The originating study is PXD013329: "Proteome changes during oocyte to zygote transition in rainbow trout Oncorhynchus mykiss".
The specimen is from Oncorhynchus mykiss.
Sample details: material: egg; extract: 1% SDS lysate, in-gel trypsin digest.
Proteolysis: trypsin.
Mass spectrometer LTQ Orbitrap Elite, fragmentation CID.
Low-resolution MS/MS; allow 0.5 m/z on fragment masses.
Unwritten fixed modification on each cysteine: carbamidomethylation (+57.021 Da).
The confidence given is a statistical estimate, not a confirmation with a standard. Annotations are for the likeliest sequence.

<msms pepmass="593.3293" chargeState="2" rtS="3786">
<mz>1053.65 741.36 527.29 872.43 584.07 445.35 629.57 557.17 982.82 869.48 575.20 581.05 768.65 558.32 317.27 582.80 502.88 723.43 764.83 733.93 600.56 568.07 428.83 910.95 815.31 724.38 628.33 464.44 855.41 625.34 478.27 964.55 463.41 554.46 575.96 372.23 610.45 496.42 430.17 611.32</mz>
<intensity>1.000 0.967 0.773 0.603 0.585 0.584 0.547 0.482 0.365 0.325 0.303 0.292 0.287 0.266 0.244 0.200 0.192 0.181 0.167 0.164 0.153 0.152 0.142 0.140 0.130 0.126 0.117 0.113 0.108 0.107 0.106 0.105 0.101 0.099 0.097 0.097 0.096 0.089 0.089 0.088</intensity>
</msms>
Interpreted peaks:
1053.65: b10
741.36: b7
872.43: y8
584.07: parent-H2O++
445.35: y4
629.57: y6
557.17: b5
869.48: b8
317.27: y3
723.43: b7-H2O
628.33: b6
855.41: y8-NH3
964.55: b9-H2O
610.45: b6-H2O
Interpretation: SIIDQALQLAN
Probability: 0.99
Mods: none
Monoisotopic mass: 1184.6401 Da
Error: +3.3 ppm
Cleavages seen: 6 of 10
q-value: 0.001
Neutral mass: 1184.644 Da
Residues whose order the peaks leave open: S1-I3, D4-Q5, L9-A10